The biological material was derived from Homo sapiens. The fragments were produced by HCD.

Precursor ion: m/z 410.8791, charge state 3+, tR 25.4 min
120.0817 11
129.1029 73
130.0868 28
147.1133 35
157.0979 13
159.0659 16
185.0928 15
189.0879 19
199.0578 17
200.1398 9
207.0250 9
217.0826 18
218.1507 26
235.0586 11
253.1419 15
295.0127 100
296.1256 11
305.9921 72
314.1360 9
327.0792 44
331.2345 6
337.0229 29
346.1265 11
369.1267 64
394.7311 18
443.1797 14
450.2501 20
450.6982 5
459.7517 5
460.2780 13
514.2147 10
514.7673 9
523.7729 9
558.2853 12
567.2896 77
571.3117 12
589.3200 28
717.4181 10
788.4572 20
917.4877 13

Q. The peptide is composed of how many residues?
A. Length: 11 residues.

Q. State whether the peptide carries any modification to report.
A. No.

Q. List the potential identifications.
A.
- PSEEAKEELAK | 99%

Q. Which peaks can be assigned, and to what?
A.
mz,ion
129.1029,y1-H2O
130.0868,y1-NH3
147.1133,y1
157.0979,a2
185.0928,b2
189.0879,internal-SE-CO
200.1398,y2-H2O
217.0826,internal-SE
218.1507,y2
296.1256,b3-H2O
314.1360,b3
331.2345,y3
346.1265,internal-SEE
394.7311,y7^2
443.1797,b4
450.2501,y8-H2O^2
450.6982,b8^2
460.2780,y4
514.2147,b5
514.7673,y9-H2O^2
523.7729,y9^2
558.2853,y10-H2O^2
567.2896,y10^2
571.3117,y5-H2O
589.3200,y5
717.4181,y6
788.4572,y7
917.4877,y8

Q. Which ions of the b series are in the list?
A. b2, b3, b4, b5 and b8.

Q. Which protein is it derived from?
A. Pre-B-cell leukemia transcription factor 1 (PBX1, P40424), residues 261 to 271 (shared; other genes: 2).